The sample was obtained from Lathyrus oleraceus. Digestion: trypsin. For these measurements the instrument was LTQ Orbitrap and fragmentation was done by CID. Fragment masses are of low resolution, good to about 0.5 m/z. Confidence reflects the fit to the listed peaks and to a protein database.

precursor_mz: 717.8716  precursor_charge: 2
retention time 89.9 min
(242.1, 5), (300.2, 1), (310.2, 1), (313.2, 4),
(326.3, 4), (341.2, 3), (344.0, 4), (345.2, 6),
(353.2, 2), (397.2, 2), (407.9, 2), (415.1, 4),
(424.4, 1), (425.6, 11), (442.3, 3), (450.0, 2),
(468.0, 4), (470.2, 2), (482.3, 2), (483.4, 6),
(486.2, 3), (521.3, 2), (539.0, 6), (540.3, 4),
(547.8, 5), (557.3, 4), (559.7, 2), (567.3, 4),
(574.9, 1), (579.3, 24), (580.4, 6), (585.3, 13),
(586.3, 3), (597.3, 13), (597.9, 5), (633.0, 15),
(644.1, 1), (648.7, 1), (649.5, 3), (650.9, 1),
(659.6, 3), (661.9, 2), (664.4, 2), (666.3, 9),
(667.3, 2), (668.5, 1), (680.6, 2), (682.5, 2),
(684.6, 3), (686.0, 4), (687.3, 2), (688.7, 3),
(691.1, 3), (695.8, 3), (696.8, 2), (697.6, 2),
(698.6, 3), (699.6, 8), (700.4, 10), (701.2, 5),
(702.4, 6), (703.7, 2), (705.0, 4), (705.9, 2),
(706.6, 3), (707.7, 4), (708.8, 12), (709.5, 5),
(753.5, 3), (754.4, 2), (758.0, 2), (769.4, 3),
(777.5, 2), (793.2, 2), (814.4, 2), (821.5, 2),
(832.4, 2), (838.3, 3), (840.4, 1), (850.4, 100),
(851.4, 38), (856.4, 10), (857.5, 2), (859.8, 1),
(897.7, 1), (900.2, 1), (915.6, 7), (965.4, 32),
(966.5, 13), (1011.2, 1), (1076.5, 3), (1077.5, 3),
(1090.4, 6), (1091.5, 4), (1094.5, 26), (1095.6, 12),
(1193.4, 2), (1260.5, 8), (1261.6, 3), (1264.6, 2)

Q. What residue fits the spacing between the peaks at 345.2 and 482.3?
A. The gap amounts to 137.1; the matching residue is histidine (H) at residue mass 137.1.

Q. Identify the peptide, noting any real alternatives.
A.
* GLAVEDPSSPHGLR (prob. 0.99)

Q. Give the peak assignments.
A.
850.4  y8
851.4  y8 13C
965.4  y9
1094.5  y10
579.3  y5
633.0  y12²⁺
597.3  y11²⁺
585.3  b6
966.5  y9 13C
1095.6  y10 13C
708.8  precursor-H2O²⁺
425.6  y8²⁺
856.4  b9
666.3  y6
1260.5  b13
345.2  y3
1090.4  b11
580.4  y5 13C
242.1  b3
547.8  y10²⁺
313.2  a4
567.3  b6-H2O
1091.5  b11 13C
557.3  a6
753.5  y7
1261.6  b13 13C
586.3  b6 13C
1077.5  y10-NH3
838.3  b9-H2O
1076.5  y10-H2O
341.2  b4
769.4  b8
442.3  a5
482.3  y4
857.5  b9 13C
470.2  b5
667.3  y6 13C
754.4  y7 13C